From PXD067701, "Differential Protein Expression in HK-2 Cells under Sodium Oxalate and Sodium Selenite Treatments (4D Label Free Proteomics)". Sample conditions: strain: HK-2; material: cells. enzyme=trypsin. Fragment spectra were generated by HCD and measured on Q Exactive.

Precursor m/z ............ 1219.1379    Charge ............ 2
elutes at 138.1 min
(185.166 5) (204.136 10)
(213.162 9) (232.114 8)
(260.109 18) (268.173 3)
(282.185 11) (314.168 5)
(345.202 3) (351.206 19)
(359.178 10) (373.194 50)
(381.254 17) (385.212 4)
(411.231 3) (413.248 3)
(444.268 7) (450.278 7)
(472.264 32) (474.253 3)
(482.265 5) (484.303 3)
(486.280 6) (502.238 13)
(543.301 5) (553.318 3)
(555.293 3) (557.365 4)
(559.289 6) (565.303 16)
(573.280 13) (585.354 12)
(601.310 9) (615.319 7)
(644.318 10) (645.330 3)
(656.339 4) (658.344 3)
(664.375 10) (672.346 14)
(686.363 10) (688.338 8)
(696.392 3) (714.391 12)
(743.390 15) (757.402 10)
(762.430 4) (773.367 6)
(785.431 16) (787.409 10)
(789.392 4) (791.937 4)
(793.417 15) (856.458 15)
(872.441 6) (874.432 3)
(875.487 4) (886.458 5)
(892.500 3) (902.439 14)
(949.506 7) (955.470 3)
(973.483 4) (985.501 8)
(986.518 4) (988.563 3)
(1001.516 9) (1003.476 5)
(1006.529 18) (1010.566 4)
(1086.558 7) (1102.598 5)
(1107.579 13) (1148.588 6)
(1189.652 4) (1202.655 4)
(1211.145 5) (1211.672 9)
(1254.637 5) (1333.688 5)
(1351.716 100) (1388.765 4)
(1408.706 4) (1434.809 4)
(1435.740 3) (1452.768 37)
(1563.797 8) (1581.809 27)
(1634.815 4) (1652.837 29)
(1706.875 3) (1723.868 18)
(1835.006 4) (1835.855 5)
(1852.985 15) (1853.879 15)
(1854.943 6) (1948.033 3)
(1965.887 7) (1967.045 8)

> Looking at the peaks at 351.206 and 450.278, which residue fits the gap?
The peaks are 99.072 apart, matching valine (V) with residue mass 99.068.

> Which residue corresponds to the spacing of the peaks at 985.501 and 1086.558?
Delta = 101.057; match: threonine (T) (residue mass 101.048).

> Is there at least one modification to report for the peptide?
Yes, specifically carbamidomethylation on C3.

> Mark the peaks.
- 204.136: y2
- 351.206: y3
- 450.278: y4
- 565.303: y5
- 664.375: y6
- 793.417: y7
- 949.506: y9
- 1006.529: y10
- 1107.579: y11
- 1254.637: y12
- 1351.716: y13
- 1452.768: y14
- 1581.809: y15
- 1652.837: y16
- 1723.868: y17
- 213.162: b2
- 373.194: b3
- 472.264: b4
- 585.354: b5
- 714.391: b6
- 785.431: b7
- 856.458: b8
- 985.501: b9
- 1086.558: b10
- 1333.688: y13-H2O
- 1435.740: y14-NH3
- 1563.797: y15-H2O
- 1634.815: y16-H2O
- 696.392: b6-H2O
- 1854.943: b18-H2O
- 185.166: a2
- 345.202: a3
- 444.268: a4
- 232.114: internal VC[+57.0215]-CO
- 260.109: internal VC[+57.0215]
- 359.178: internal VC[+57.0215]V
- 385.212: internal IEAA
- 502.238: internal C[+57.0215]VIE
- 559.289: internal PFTGGV

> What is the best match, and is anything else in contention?
IVC[+57.0215]VIEAAETPFTGGVEVDVFGK - 0.99

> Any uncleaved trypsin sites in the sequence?
No missed cleavages.

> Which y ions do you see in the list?
y2, y3, y4, y5, y6, y7, y9, y10, y11, y12, y13, y14, y15, y16 and y17.